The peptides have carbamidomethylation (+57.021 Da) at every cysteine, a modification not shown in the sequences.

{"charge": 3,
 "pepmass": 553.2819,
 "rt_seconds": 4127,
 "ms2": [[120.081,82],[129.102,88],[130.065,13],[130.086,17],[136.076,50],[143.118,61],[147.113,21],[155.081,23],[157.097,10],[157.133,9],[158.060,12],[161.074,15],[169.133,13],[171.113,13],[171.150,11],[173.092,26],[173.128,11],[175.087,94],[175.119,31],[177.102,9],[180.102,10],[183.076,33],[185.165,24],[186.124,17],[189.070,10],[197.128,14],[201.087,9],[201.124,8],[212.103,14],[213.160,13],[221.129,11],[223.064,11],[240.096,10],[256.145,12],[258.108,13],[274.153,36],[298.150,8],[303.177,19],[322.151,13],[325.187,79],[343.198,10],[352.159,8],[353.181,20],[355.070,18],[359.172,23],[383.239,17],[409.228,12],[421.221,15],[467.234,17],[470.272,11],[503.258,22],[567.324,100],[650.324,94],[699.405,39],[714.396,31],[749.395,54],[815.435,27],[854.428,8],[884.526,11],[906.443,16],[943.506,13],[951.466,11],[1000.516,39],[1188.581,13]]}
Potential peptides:
1. EAGIVGMGGATFPSHVK [0.99]
Mods: none; Mass error: -3.3 ppm; Cleavages seen: 10 of 16; Order not fixed by the main ion series: E1-A2, I4-M7, G9-A10, H15-V16
Marked peaks:
mz,ion
120.081,immonium F
129.102,y1-H2O
130.086,y1-NH3
147.113,y1
173.092,a2
183.076,b2-H2O
201.087,b2
240.096,b3-H2O
258.108,b3
322.151,int(PSH)
353.181,b4-H2O
383.239,y3
421.221,int(PSHV)
470.272,y4
567.324,y5
714.396,y6
815.435,y7
943.506,y9
1000.516,y10
1188.581,b13

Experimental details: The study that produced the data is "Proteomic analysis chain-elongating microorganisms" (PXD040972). Sample conditions: organism: Clostridium kluyveri-dominated enrichment culture; material: cell pellet; medium: mineral medium. Protease for the digest: trypsin. Recorded with HCD fragmentation (instrument: Q Exactive).